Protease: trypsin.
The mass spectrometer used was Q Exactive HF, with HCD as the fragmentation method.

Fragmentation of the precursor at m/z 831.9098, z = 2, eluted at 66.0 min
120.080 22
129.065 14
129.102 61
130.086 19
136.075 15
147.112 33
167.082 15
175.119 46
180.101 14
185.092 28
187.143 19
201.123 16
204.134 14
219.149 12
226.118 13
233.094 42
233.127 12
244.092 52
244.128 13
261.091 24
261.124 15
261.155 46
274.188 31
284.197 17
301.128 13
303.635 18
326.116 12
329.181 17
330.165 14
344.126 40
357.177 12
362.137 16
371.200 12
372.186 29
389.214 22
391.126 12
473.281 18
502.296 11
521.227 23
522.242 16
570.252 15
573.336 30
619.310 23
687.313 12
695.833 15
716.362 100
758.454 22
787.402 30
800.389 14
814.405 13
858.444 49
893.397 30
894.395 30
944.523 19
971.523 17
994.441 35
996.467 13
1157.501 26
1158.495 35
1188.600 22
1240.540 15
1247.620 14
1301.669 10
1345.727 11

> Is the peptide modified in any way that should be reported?
Yes. Modification entry: carbamidomethylation on K8.

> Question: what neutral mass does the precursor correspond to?
The m/z less the proton mass (1.00728), all multiplied by 2, is 1661.805 Da.

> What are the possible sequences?
EMTLDEWK(cam)AIQNK
How sure: very likely
Other contenders: none close

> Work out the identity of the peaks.
y(1) at 147.112; y(2) at 261.155; y(3) at 389.214; y(4) at 502.296; y(5) at 573.336; y(6) at 758.454; y(7) at 944.523; y(9) at 1188.600; y(10) at 1301.669; b(2) at 261.091; b(3) at 362.137; y(1)-H2O at 129.102; y(1)-NH3 at 130.086; y(2)-NH3 at 244.128; y(3)-H2O at 371.200; y(3)-NH3 at 372.186; b(3)-H2O at 344.126; a(2) at 233.094; internal TLD at 330.165

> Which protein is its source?
SERPINE1 mRNA-binding protein 1 (SERBP1, Q8NC51, Homo sapiens), residues 287 to 299.